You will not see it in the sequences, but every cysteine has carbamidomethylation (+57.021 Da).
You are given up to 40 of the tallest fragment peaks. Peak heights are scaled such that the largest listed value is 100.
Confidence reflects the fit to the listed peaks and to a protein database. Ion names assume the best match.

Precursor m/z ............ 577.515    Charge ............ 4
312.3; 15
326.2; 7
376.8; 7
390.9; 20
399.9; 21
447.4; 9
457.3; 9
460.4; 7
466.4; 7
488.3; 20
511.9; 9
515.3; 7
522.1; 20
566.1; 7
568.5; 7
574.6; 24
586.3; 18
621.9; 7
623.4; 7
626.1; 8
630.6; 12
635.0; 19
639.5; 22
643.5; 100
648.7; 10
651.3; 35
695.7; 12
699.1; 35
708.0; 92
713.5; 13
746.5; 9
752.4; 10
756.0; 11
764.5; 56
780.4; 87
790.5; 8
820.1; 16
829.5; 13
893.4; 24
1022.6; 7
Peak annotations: y2 +RH 312.3 | y6^2 399.9 | y7^2 +D 457.3 | y8^2 +E 522.1 | y9^2 +E 586.3 | y10^2 +N 643.5 | y11^2 +E 708.0 | y12^2 +L 764.5 | b4 488.3 | b5 +Y 651.3 | b6 +E 780.4 | b6^2 390.9 | b7 +L 893.4 | b7^2 447.4 | b8 +E 1022.6 | b8^2 511.9 | b12-H2O^2 746.5 | a4 460.4 | a5 623.4 | a6 752.4 | b13^2 or y13-H2O^2 820.1
Potential peptides:
1. YRPAYELENEEDERNSRH: 99%
Formula: C96H143N31O36
Calculated mass: 2306.0312 Da
Share of listed intensity explained: 72%
Protein: FAD synthase (FLAD1, A0A6J0U4C3)
Location: 509-526
Protein's organism: Pogona vitticeps
Measured neutral mass: 2306.031 Da
Order taken from the database: Y1-A4, E13-S16, R17-H18

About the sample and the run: Organism(s): Pogona vitticeps. Enzymatic digestion was performed using trypsin. Instrument used: Orbitrap Fusion Lumos. Fragment masses are of low resolution, good to about 0.5 m/z.